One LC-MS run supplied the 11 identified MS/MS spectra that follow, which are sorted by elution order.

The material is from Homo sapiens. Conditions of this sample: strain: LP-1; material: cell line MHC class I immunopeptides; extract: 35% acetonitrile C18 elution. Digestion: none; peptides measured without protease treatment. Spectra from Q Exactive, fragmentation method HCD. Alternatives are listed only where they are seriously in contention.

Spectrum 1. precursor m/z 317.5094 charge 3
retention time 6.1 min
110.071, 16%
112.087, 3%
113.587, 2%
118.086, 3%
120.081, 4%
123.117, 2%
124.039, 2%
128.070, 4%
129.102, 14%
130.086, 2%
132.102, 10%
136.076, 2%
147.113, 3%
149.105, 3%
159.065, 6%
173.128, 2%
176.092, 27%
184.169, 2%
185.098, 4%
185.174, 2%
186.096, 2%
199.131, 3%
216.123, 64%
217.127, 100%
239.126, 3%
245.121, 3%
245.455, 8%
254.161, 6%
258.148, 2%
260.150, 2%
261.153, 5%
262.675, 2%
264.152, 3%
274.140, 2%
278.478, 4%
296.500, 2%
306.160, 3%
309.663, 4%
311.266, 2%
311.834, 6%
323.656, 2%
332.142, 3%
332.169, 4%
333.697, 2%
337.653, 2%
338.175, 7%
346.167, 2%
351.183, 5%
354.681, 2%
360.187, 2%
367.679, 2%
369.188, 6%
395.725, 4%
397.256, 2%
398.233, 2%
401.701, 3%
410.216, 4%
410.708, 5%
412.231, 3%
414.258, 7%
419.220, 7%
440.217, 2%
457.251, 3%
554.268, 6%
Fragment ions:
132.102 → y1
397.256 → y3
199.131 → y3²⁺
254.161 → b2
369.188 → b3
185.098 → b3²⁺
554.268 → b5
346.167 → b6²⁺
410.216 → b7²⁺
176.092 → b3-H2O²⁺
337.653 → b6-NH3²⁺
401.701 → b7-NH3²⁺
311.834 → precursor-NH3³⁺
110.071 → imm(H)
112.087 → imm(R-NH3)
Candidate peptides:
1) PRDANHKL (confidence 99%)
Precursor mass error: -3.1 ppm
Cleavages seen: 5 of 7
Protein match: Dynein axonemal heavy chain 11 (DNAH11, Q96DT5)
Measured neutral mass: 949.506 Da

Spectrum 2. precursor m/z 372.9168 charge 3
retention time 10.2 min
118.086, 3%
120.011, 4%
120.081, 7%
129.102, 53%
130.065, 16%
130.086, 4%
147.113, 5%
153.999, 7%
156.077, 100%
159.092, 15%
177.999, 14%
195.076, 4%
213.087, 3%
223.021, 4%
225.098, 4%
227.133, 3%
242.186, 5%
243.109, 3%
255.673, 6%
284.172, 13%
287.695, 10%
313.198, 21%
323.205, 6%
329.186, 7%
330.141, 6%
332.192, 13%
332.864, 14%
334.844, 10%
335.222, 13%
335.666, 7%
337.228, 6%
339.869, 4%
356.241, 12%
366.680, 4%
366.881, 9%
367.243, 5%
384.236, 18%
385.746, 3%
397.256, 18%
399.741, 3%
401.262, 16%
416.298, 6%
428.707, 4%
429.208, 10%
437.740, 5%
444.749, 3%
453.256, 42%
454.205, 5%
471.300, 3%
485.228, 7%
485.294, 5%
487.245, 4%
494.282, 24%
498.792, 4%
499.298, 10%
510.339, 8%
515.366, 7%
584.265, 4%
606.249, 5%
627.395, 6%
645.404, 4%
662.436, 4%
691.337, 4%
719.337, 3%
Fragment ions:
416.298 → y3
515.366 → y4
662.436 → y5
367.243 → y6²⁺
645.404 → y5-NH3
323.205 → y5-NH3²⁺
120.081 → b2-NH3²⁺
Candidate peptides:
1) RVKAFVKRL (confidence 90%)
Precursor mass error: -0.5 ppm
Cleavages seen: 4 of 8
Protein match: CCAAT/enhancer-binding protein zeta (CEBPZ, Q03701)
Measured neutral mass: 1115.729 Da

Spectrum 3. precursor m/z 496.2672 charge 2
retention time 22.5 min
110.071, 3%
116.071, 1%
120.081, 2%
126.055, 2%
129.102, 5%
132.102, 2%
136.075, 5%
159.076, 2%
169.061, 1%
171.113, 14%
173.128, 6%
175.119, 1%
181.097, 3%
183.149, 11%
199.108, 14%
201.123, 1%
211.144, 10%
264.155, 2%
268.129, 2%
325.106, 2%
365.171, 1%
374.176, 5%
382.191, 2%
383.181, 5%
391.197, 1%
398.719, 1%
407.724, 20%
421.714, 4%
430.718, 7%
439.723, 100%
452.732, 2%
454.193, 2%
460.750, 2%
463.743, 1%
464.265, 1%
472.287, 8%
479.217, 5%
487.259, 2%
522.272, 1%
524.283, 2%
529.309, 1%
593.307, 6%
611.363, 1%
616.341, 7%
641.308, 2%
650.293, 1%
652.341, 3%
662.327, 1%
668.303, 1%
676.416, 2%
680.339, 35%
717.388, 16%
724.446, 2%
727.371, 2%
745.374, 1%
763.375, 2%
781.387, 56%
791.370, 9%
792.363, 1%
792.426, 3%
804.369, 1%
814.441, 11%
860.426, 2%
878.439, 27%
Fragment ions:
132.102 → y1
522.272 → y4
593.307 → y5
680.339 → y6
781.387 → y7
391.197 → y7²⁺
878.439 → y8
439.723 → y8²⁺
211.144 → b2
860.426 → b8
430.718 → b8²⁺
529.309 → y5-CH4SO
616.341 → y6-CH4SO
662.327 → y6-H2O
717.388 → y7-CH4SO
763.375 → y7-H2O
382.191 → y7-H2O²⁺
814.441 → y8-CH4SO
407.724 → y8-CH4SO²⁺
421.714 → b8-H2O²⁺
183.149 → a2
464.265 → precursor-CH4SO²⁺
487.259 → precursor-H2O²⁺
159.076 → int. SA
171.113 → int. PT-CO
181.097 → int. PT-H2O
199.108 → int. PT
Candidate peptides:
1) IPTSARSM(ox)L (confidence 99%)
Precursor mass error: +3.1 ppm
Cleavages seen: 6 of 8
Protein match: Transcriptional repressor p66-beta (GATAD2B, Q8WXI9)
Measured neutral mass: 990.520 Da

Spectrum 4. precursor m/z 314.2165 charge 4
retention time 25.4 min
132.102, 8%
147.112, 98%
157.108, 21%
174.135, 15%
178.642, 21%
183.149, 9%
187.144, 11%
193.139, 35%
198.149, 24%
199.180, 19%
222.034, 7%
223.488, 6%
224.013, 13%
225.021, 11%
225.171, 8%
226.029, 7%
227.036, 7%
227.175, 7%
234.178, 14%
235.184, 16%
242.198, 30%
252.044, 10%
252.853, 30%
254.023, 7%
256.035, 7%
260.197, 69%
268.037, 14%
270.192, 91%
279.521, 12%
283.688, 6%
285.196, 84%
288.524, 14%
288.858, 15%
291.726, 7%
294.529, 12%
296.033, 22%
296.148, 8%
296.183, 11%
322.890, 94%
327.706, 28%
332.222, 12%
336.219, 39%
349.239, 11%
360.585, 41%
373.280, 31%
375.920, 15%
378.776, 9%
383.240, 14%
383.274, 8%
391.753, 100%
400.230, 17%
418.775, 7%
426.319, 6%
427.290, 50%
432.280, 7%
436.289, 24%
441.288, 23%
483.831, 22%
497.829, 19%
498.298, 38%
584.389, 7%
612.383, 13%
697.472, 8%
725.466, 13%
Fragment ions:
147.112 → y1
260.197 → y2
373.280 → y3
187.144 → y3²⁺
378.776 → y6²⁺
252.853 → y6³⁺
436.289 → y7²⁺
270.192 → b2
383.274 → b3
498.298 → b4
327.706 → b5²⁺
391.753 → b6²⁺
441.288 → b7²⁺
294.529 → b7³⁺
497.829 → b8²⁺
332.222 → b8³⁺
483.831 → y8-H2O²⁺
383.240 → b6-NH3²⁺
432.280 → b7-H2O²⁺
242.198 → a2
199.180 → int. LL-CO
227.175 → int. LL
400.230 → int. DRK
Candidate peptides:
1) RLLDRKVLLK (confidence 99%)
Precursor mass error: +2.0 ppm
Cleavages seen: 8 of 9
Protein match: Golgi phosphoprotein 3-like (GOLPH3L, Q9H4A5)
Measured neutral mass: 1252.837 Da

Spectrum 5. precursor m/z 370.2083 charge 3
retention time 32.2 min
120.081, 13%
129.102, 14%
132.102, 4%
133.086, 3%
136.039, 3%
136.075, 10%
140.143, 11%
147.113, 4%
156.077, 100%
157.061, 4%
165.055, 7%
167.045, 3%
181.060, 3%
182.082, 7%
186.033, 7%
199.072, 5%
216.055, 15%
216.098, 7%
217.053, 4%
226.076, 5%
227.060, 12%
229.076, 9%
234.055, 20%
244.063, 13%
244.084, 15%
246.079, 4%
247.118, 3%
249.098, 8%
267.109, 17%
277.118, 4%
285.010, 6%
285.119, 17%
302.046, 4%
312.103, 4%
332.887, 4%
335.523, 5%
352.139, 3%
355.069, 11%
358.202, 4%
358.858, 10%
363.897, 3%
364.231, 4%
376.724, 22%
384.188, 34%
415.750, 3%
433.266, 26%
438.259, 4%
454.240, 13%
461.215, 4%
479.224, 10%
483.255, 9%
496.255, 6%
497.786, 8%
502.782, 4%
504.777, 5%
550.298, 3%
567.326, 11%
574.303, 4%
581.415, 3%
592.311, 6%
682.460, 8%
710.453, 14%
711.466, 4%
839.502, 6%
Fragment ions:
156.077 → y1
285.119 → y2
384.188 → y3
483.255 → y4
376.724 → y6²⁺
433.266 → y7²⁺
497.786 → y8²⁺
267.109 → y2-H2O
496.255 → b4-NH3
216.098 → a2
Candidate peptides:
1) NELRIVVEH (confidence 99%)
Precursor mass error: -0.5 ppm
Cleavages seen: 7 of 8
Protein match: Transmembrane protein 33 (TMEM33, P57088)
Measured neutral mass: 1107.603 Da

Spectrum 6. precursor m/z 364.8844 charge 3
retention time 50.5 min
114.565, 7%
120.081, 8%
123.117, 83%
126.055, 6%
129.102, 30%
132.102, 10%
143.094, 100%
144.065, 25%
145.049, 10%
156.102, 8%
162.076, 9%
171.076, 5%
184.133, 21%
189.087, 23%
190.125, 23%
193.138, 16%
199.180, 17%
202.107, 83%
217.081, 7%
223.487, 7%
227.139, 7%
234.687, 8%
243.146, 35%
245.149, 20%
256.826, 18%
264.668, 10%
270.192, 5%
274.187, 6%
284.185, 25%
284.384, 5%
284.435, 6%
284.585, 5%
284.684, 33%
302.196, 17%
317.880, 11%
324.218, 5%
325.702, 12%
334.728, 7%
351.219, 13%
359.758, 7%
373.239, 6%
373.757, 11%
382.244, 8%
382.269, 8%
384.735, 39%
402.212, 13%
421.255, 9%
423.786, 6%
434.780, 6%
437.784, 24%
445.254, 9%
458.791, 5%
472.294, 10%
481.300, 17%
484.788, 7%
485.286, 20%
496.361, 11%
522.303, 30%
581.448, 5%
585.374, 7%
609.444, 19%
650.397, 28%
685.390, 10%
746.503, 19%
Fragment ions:
274.187 → y2
421.255 → y3
522.303 → y4
650.397 → y5
325.702 → y5²⁺
382.244 → y6²⁺
217.081 → b2
373.239 → y6-H2O²⁺
189.087 → a2
120.081 → imm(F)
Candidate peptides:
1) DTLIKTFVR (confidence 90%)
Precursor mass error: -2.3 ppm
Cleavages seen: 6 of 8
Protein match: Protein unc-13 homolog B (UNC13B, O14795)
Measured neutral mass: 1091.631 Da

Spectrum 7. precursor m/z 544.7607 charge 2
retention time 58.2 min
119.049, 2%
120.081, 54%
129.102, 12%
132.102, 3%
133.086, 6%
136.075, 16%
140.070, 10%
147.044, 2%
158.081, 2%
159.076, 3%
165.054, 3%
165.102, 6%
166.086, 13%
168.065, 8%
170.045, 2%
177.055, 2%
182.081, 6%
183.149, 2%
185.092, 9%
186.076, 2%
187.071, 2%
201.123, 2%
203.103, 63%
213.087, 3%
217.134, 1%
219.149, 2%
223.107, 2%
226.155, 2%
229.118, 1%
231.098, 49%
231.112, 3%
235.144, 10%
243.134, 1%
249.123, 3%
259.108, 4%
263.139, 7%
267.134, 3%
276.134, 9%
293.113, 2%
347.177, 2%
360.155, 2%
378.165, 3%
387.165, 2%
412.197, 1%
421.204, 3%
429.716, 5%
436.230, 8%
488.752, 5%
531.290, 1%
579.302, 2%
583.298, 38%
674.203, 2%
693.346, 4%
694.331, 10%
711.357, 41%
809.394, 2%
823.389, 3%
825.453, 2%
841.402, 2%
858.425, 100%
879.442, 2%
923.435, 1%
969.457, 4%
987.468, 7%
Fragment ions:
166.086 → y1
223.107 → y2
436.230 → y4
583.298 → y5
711.357 → y6
858.425 → y7
429.716 → y7²⁺
987.468 → y8
231.098 → b2
378.165 → b3
809.394 → b6
923.435 → b8
694.331 → y6-NH3
841.402 → y7-NH3
421.204 → y7-NH3²⁺
969.457 → y8-H2O
213.087 → b2-H2O
360.155 → b3-H2O
203.103 → a2
276.134 → int. FQ
579.302 → int. FQFR
120.081 → imm(F)
Candidate peptides:
1) TEFQFRGGF (confidence 99%)
Precursor mass error: -1.7 ppm
Cleavages seen: 8 of 8
Protein match: Small ribosomal subunit protein eS10 (RPS10, P46783)
Measured neutral mass: 1087.507 Da

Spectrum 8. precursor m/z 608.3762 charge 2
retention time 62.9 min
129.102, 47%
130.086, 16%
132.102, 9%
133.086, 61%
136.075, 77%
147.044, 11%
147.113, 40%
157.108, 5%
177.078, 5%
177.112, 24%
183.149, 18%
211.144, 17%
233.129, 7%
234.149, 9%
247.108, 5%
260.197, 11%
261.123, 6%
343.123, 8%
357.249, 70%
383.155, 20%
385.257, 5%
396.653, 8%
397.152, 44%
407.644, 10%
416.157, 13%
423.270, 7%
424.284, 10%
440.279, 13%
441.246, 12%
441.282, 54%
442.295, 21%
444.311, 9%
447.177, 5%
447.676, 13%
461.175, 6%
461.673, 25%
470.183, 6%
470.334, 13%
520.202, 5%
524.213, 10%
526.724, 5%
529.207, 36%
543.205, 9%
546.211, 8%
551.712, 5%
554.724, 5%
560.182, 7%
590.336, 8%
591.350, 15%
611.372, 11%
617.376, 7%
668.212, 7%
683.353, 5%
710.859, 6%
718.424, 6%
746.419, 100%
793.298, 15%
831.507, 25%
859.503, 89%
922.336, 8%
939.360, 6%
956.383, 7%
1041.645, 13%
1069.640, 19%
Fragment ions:
147.113 → y1
260.197 → y2
357.249 → y3
470.334 → y4
617.376 → b5
746.419 → b6
859.503 → b7
1069.640 → b9
129.102 → y1-H2O
130.086 → y1-NH3
440.279 → y8-NH3²⁺
718.424 → a6
831.507 → a7
1041.645 → a9
136.075 → imm(Y)
Candidate peptides:
1) RYIALEIPLK (confidence 99%)
Precursor mass error: -0.7 ppm
Cleavages seen: 5 of 9
Protein match: Reelin (RELN, P78509)
Measured neutral mass: 1214.738 Da

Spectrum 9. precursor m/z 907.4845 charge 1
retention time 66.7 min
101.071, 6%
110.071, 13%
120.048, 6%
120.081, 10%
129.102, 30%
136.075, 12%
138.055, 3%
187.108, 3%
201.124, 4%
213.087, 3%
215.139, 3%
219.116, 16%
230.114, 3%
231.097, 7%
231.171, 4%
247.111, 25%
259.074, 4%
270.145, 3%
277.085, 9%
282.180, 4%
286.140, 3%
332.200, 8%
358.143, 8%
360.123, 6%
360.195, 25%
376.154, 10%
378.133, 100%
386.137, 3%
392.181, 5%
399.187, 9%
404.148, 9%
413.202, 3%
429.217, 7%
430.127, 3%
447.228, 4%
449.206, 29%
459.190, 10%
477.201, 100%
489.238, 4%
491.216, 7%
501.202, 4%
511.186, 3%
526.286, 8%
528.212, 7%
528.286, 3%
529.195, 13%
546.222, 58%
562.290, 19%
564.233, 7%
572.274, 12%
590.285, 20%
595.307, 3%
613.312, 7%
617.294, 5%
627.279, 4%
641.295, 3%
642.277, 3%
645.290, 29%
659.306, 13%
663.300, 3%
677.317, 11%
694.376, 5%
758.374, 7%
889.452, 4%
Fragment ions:
231.171 → y2
231.097 → b2
378.133 → b3
477.201 → b4
590.285 → b5
677.317 → b6
413.202 → b4-CH4SO
459.190 → b4-H2O
526.286 → b5-CH4SO
572.274 → b5-H2O
659.306 → b6-H2O
758.374 → b7-H2O
449.206 → a4
562.290 → a5
358.143 → int. EM(ox)V-H2O
360.195 → int. M(ox)VI
376.154 → int. EM(ox)V
447.228 → int. M(ox)VIS
489.238 → int. EM(ox)VI
Candidate peptides:
1) TEM(ox)VISVL (confidence 99%)
Precursor mass error: +4.4 ppm
Cleavages seen: 5 of 7
Protein match: Anaphase-promoting complex subunit 5 (ANAPC5, Q9UJX4)
Measured neutral mass: 906.477 Da

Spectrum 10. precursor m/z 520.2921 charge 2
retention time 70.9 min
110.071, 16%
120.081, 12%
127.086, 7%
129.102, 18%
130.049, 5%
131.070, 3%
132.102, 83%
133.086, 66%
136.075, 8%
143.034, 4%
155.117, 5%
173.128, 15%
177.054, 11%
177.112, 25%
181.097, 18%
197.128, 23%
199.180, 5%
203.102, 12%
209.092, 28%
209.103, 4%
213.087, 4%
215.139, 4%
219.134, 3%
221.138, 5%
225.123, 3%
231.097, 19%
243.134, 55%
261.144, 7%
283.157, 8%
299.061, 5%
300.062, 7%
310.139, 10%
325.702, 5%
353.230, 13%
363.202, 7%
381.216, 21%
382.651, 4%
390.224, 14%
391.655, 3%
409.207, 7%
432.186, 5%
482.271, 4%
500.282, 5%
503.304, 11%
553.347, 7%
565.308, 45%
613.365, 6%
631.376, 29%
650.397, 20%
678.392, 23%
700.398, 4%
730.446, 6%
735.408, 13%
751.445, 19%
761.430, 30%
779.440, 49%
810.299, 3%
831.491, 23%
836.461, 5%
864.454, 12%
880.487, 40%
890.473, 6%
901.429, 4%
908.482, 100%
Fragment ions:
132.102 → y1
261.144 → y2
631.376 → y5
730.446 → y6
831.491 → y7
209.092 → b2
310.139 → b3
409.207 → b4
565.308 → b5
283.157 → b5²⁺
678.392 → b6
779.440 → b7
390.224 → b7²⁺
908.482 → b8
243.134 → y2-H2O
613.365 → y5-H2O
761.430 → b7-H2O
381.216 → b7-H2O²⁺
890.473 → b8-H2O
181.097 → a2
650.397 → a6
751.445 → a7
880.487 → a8
197.128 → int. IT-H2O
203.102 → int. TE-CO
213.087 → int. TE-H2O
215.139 → int. IT
231.097 → int. TE
500.282 → int. RITE
Candidate peptides:
1) (pyro)-QPTVRITEL (confidence 99%)
Precursor mass error: -1.3 ppm
Cleavages seen: 7 of 8
Protein match: DNA-directed RNA polymerase II subunit RPB3 (POLR2C, P19387)
Measured neutral mass: 1038.570 Da

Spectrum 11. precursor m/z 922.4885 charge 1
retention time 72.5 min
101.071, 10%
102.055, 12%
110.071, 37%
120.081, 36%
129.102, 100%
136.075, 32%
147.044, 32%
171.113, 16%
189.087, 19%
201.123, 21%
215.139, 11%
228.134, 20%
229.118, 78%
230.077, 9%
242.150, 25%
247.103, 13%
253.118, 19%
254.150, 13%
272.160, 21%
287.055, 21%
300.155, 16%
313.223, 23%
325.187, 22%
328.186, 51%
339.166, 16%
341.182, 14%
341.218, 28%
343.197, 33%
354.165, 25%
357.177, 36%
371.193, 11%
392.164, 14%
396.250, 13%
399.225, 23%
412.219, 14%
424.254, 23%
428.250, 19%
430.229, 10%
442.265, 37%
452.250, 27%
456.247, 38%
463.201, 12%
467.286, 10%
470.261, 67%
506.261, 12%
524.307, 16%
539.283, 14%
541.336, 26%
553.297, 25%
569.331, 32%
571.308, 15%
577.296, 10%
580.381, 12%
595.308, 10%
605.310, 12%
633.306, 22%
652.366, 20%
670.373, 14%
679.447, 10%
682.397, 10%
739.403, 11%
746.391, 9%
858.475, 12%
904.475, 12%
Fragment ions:
253.118 → y2
354.165 → y3
595.308 → y6
229.118 → b2
328.186 → b3
399.225 → b4
456.247 → b5
569.331 → b6
670.373 → b7
506.261 → y5-H2O
577.296 → y6-H2O
652.366 → b7-H2O
739.403 → b8-H2O
201.123 → a2
428.250 → a5
541.336 → a6
904.475 → precursor-H2O
228.134 → int. VAG
242.150 → int. AGL
254.150 → int. GLT-H2O
272.160 → int. GLT
300.155 → int. EVA
341.218 → int. VAGL
343.197 → int. AGLT
357.177 → int. EVAG
102.055 → imm(E)
120.081 → imm(F)
Candidate peptides:
1) VEVAGLTSF (confidence 99%)
Precursor mass error: +0.5 ppm
Cleavages seen: 6 of 8
Protein match: Sperm-associated antigen 7 (SPAG7, O75391)
Measured neutral mass: 921.481 Da